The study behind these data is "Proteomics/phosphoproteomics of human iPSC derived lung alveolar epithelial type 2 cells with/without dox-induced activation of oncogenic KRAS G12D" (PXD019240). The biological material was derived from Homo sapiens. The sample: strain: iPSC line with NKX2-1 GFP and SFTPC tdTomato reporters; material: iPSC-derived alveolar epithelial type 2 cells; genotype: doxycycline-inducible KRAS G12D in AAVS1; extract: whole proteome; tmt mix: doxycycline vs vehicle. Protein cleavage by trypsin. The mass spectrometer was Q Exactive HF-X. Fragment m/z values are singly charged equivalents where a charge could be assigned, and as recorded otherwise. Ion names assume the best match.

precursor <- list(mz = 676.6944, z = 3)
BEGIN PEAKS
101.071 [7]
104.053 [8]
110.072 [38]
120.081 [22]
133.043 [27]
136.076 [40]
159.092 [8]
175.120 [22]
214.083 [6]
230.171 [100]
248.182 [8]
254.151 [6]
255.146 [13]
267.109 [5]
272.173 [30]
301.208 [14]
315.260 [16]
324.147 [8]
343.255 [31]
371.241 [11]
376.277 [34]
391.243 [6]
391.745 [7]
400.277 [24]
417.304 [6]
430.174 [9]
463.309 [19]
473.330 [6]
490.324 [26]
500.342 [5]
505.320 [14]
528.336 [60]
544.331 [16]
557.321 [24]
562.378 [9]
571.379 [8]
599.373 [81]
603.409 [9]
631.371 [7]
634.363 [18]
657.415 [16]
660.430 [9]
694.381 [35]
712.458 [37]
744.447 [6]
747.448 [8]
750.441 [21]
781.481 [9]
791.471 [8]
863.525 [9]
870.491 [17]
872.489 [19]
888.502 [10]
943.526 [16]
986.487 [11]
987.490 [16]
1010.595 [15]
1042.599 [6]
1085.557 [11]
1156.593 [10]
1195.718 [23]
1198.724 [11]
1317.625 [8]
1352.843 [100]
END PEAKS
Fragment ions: imm Q (101.071), imm H (110.072), imm C(cam) (133.043), imm Y (136.076), imm W (159.092), y1 (175.120), intact tag (230.171), y2-NH3 (255.146), EH internal (267.109), y2 (272.173), b1 (301.208), HW internal (324.147), y3 (371.241), b2 (400.277), YEH internal (430.174), a3 (500.342), b3 (528.336), y4 (557.321), a4 (571.379), b4 (599.373), y5 (694.381), b5 (712.458), b6 (872.489), b7 (943.526), y7 (986.487), b8 (1042.599), y8 (1085.557), y9 (1156.593)
First choice: (+229.16)-AVQALC(+57.02)AVYEHWVPR
Assignment confidence: very strong, 99%
Chemical formula: C90[13C]4H143N24[15N]O23S; Monoisotopic mass: 2027.0614 Da; Precursor error: -0.0 ppm; Cleavages seen: 13 of 14; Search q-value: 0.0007; Source protein: UDP-glucose 6-dehydrogenase (UGDH, O60701); Location: 191-205; Protein's organism: Homo sapiens; Stretches of unproven order: Y9-E10